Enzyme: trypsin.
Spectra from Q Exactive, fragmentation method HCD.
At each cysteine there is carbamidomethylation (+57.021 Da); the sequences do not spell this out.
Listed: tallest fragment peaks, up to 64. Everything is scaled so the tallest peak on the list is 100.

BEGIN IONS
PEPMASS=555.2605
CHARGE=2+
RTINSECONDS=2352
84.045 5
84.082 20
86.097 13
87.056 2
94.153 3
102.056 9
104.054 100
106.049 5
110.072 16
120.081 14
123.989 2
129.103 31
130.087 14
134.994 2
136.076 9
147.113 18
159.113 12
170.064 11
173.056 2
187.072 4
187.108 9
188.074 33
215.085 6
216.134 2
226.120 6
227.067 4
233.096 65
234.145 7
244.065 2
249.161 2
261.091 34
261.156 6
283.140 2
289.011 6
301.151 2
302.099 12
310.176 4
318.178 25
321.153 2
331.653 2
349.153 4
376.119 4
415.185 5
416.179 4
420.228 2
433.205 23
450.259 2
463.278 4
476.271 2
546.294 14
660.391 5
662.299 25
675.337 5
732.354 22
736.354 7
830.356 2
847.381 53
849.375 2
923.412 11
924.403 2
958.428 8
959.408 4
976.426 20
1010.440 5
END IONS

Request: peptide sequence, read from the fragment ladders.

The precursor's neutral mass is 1108.506 Da, given m/z 555.2605 and charge 2+.

For the y series, read from the C-terminus and start from water plus a proton (19.018):
y1 147.113: +128.095 = K
y2 234.145: +87.032 = S
y ion 662.299: +428.154 = residues not identified by this step
y ion 923.412: +261.113 = tentatively F + N, order unknown
y ion 1010.440: +87.028 = S
Step from the last y ion to MH+: 99.07 = V

b ladder (N-terminus first), start = proton (1.007):
b2 187.108: +186.101 = tentatively S + V, order unknown
b ion 301.151: +114.043 = possibly N, or G + G

b 301.151 plus y 662.299 differs from the neutral mass plus two protons by 147.07 = F

Reading, N- to C-terminus: VS<114.043>F<428.154>SK (unresolved stretches are given as masses).

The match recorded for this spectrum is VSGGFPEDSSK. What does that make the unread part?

114.043: GG, 114.043 by calculation
428.154: PEDS, 428.154 by calculation
The whole peptide comes to 1108.504 Da, against 1108.506 measured.

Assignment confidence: 99%
Annotated peaks:
- 84.045: imm(E-H2O)
- 84.082: imm(K-NH3)
- 102.056: imm(E)
- 120.081: imm(F)
- 129.103: y1-H2O
- 130.087: y1-NH3
- 147.113: y1
- 159.113: a2
- 187.108: b2
- 216.134: a3
- 226.120: b3-H2O
- 234.145: y2
- 283.140: b4-H2O
- 301.151: b4
- 331.653: y6²⁺
- 662.299: y6
- 923.412: y9
- 1010.440: y10